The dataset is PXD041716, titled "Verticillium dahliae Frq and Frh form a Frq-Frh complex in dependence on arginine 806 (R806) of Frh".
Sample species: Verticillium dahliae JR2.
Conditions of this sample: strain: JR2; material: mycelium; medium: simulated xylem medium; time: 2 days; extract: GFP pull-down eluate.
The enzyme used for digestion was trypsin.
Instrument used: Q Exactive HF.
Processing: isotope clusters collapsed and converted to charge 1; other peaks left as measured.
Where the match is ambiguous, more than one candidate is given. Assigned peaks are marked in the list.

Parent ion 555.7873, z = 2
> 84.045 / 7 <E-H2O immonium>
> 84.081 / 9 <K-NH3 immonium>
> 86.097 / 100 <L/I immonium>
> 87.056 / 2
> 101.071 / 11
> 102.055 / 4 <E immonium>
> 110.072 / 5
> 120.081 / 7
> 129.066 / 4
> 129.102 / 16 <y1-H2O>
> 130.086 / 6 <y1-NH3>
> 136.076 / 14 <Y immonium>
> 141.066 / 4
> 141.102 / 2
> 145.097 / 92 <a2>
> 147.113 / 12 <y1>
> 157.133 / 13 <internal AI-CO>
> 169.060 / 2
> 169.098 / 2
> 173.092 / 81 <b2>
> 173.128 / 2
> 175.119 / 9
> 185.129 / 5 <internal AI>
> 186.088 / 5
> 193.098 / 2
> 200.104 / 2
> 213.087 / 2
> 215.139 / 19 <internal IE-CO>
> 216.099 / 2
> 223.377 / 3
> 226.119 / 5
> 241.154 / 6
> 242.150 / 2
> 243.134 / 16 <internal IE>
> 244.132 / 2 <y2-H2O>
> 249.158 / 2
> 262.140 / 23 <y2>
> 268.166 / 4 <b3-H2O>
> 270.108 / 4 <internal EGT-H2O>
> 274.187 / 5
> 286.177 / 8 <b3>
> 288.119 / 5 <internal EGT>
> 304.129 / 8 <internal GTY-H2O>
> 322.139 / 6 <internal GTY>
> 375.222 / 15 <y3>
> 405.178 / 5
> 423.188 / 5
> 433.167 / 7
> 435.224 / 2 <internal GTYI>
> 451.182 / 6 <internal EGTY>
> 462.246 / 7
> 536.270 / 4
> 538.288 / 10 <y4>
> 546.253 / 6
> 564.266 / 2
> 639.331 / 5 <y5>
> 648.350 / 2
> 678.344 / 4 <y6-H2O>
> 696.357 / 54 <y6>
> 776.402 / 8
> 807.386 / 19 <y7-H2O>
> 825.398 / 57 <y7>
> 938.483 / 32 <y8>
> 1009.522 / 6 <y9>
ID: TAIEGTYIDK (prob. 99%)
PTMs: none
Molecular formula: C49H79N11O18
Mass error: -0.4 ppm
Matched intensity: 84%
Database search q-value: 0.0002
Protein: Small ribosomal subunit protein uS17 N-terminal domain-containing protein (BJF96_g4375, A0A2J8F4N5)
Protein's organism: Verticillium dahliae